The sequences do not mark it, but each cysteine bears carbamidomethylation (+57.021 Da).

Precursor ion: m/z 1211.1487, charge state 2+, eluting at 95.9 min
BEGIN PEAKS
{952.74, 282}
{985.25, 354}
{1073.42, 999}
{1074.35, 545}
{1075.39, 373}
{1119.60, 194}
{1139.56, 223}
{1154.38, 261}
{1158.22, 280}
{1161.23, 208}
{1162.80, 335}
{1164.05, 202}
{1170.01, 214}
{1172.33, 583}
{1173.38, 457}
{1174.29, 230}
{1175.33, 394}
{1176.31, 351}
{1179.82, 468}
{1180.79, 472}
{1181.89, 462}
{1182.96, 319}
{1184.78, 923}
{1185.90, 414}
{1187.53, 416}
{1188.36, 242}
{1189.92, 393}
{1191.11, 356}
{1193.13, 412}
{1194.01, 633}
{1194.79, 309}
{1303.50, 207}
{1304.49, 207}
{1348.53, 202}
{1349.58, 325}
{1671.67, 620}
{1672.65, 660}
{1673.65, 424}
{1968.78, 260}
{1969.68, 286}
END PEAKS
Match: IPLEPSLPLSAMVPEWELPFR [probable, 90%]
Chemical formula: C115H177N25O30S
Mass error: +0.6 ppm
Explained intensity: 36%
Bond coverage: 5 of 20
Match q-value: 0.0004
Residues whose order the peaks leave open: I1-E4, P5-L7, P8-A11, P14-R21
Annotated peaks: 985.25 y17^2+ | 1073.42 y8 | 1074.35 y8 isotope | 1154.38 y9-H2O or y20^2+ | 1172.33 y9 | 1173.38 y9 isotope | 1303.50 y10 | 1304.49 y10 isotope | 1348.53 b13 | 1671.67 y14 | 1672.65 y14 isotope | 1968.78 y17 | 1969.68 y17 isotope

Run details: The proteins had been digested by trypsin. Fragmentation method: CID. Fragment masses are of low resolution, good to about 0.5 m/z.